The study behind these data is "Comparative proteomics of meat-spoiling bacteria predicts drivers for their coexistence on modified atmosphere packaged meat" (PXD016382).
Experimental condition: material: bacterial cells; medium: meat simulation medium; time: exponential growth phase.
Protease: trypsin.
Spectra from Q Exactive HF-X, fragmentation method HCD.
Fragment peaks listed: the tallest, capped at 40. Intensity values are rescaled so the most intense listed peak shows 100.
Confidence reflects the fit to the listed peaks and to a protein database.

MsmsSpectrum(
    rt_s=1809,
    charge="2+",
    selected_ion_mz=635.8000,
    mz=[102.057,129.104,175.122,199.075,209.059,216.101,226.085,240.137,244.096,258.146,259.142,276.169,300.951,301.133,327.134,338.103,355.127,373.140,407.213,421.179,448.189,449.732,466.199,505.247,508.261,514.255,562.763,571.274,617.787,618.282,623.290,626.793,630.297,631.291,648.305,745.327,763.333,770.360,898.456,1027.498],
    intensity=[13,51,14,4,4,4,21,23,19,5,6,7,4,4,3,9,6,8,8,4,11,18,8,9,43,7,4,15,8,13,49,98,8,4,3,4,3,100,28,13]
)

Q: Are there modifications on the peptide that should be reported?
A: No modification to report.

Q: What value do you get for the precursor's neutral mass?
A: That works out to 1269.585 Da: (m/z − 1.00728) × 2.

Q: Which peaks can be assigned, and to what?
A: 770.360 y6 | 626.793 precursor-H2O++ | 623.290 y5 | 508.261 y4 | 898.456 y7 | 240.137 int. EK-H2O | 226.085 b2-H2O | 244.096 b2 | 449.732 y7++ | 571.274 y9++ | 175.122 y1 | 1027.498 y8 | 102.057 a1 | 505.247 y8-H2O++ | 630.297 b5-H2O | 373.140 b3 | 407.213 y3 | 276.169 y2 | 514.255 y8++ | 355.127 b3-H2O | 259.142 y2-NH3 | 258.146 int. EK | 216.101 a2 | 745.327 b6-H2O | 562.763 y9-NH3++ | 763.333 b6 | 648.305 b5

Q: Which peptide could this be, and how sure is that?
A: ENEKFDTMTR
Conf.: firm, 99%
Not ruled out: -